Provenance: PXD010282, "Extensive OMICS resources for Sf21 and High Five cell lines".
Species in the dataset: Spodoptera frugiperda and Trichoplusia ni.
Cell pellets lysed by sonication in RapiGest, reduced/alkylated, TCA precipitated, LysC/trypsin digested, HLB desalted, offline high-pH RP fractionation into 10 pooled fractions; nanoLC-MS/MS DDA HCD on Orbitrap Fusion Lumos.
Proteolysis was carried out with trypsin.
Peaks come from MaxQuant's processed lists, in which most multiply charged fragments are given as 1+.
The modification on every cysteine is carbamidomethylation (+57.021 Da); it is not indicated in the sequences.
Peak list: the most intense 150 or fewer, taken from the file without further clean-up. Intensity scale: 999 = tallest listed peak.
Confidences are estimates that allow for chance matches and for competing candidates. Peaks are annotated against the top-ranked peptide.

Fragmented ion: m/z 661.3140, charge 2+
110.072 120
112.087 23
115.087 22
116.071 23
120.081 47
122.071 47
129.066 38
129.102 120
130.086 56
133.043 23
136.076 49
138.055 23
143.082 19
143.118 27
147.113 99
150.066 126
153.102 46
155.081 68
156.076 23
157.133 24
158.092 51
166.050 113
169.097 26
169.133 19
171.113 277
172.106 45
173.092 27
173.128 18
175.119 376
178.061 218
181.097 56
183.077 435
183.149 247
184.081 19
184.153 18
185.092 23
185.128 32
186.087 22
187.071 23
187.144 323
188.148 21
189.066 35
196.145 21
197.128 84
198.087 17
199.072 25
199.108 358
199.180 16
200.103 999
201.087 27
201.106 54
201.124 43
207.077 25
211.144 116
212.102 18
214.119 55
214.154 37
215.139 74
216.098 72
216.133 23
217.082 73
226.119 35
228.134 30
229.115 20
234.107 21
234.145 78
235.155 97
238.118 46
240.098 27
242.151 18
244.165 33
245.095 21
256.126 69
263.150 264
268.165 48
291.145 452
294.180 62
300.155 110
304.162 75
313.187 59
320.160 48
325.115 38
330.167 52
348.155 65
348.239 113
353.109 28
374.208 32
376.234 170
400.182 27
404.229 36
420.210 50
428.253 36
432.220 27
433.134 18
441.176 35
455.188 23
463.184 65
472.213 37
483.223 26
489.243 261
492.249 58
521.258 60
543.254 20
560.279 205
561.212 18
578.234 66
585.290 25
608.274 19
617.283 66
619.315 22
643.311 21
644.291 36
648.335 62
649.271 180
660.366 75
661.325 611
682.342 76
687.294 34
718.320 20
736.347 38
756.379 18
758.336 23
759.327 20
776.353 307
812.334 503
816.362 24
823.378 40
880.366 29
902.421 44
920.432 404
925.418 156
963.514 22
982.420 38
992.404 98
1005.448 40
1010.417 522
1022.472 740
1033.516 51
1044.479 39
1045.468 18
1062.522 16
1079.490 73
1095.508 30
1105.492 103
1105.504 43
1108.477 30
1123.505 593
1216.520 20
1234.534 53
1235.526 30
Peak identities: y8 (1022.472) | y6 (812.334) | y1 (175.119) | b2 (199.108) | a2 (171.113) | y5 (649.271) | y7 (925.418) | b3 (300.155) | y2 (304.162) | y4 (578.234) | b2-H2O (181.097) | y1-NH3 (158.092) | Imm-Y (136.076) | y9-H2O (1105.504) | y8-NH3 (1005.448) | int. PIY (374.208) | Imm-C(cam) (133.043) | Imm-R-NH3 (112.087) | y4-NH3 (561.212)
Rank 1: TPTPIYANCER (confidence 0.99)
Formula: C56H88N16O19S
Calculated mass: 1320.6132 Da
Error: +0.2 ppm
Intensity explained: 22%
Cleavages seen: 8 of 10
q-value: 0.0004
Neutral mass: 1320.613 Da
Residues the ladder does not order: T1-P2, N8-C9